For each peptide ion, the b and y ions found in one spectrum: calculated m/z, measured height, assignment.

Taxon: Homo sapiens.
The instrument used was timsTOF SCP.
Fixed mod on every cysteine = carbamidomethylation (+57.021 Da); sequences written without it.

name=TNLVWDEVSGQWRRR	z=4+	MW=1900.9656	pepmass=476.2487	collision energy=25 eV
peak|Ion m/z|I(rel)|label
1|329.182|583|b(3)
2|428.250|605|b(4)
3|473.260|999|y(7)²⁺
4|522.794|941|y(8)²⁺
5|587.315|693|y(9)²⁺
6|644.829|904|y(10)²⁺
7|729.357|562|b(6)
8|737.869|926|y(11)²⁺
9|787.403|634|y(12)²⁺

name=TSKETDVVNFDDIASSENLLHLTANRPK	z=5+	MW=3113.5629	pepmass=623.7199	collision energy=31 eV
peak|Ion m/z|I(rel)|label
1|400.267|589|y(3)
2|638.878|639|y(11)²⁺
3|662.299|416|b(6)
4|676.304|559|b(12)²⁺
5|703.399|496|y(12)²⁺
6|761.368|372|b(7)
7|790.431|999|y(14)²⁺
8|799.478|292|y(7)
9|825.950|664|y(15)²⁺
10|882.492|403|y(16)²⁺
11|936.537|639|y(8)

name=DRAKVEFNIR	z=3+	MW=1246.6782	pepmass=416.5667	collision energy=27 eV
peak|Ion m/z|I(rel)|label
1|236.137|127|b(4)²⁺
2|272.135|121|b(2)
3|285.672|189|b(5)²⁺
4|288.203|132|y(2)
5|343.172|172|b(3)
6|350.193|139|b(6)²⁺
7|402.246|523|y(3)
8|423.727|128|b(7)²⁺
9|453.264|79|y(7)²⁺
10|471.267|784|b(4)
11|480.749|194|b(8)²⁺
12|537.291|166|b(9)²⁺
13|549.314|999|y(4)
14|570.336|130|b(5)
15|678.357|571|y(5)
16|699.378|75|b(6)
17|777.425|41|y(6)
18|846.447|139|b(7)

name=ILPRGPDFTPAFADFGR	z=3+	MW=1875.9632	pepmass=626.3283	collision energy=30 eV
peak|Ion m/z|I(rel)|label
1|379.209|649|y(3)
2|440.719|790|y(8)²⁺
3|448.753|164|b(8)²⁺
4|491.243|716|y(9)²⁺
5|494.236|306|y(4)
6|565.273|872|y(5)
7|712.341|611|y(6)
8|749.430|611|b(7)
9|783.378|745|y(7)
10|825.905|999|y(15)²⁺
11|880.431|708|y(8)
12|896.499|581|b(8)
13|981.479|470|y(9)

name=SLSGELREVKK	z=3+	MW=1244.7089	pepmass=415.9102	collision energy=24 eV
peak|Ion m/z|I(rel)|label
1|372.206|201|b(7)²⁺
2|374.276|242|y(3)
3|451.277|315|y(7)²⁺
4|479.788|281|y(8)²⁺
5|486.261|133|b(9)²⁺
6|503.319|175|y(4)
7|523.304|999|y(9)²⁺
8|659.420|184|y(5)
9|743.405|22|b(7)
10|772.504|170|y(6)
11|901.547|182|y(7)
12|958.568|78|y(8)
13|1045.600|49|y(9)

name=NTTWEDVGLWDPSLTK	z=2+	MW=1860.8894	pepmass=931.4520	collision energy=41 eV
peak|Ion m/z|I(rel)|label
1|317.146|723|b(3)
2|448.277|259|y(4)
3|503.225|400|b(4)
4|545.329|999|y(5)
5|632.267|447|b(5)
6|660.356|594|y(6)
7|747.294|417|b(6)
8|846.363|411|b(7)
9|846.436|452|y(7)
10|903.384|476|b(8)
11|959.520|264|y(8)
12|1016.468|241|b(9)
13|1016.541|347|y(9)
14|1115.609|364|y(10)
15|1230.636|317|y(11)
16|1359.679|241|y(12)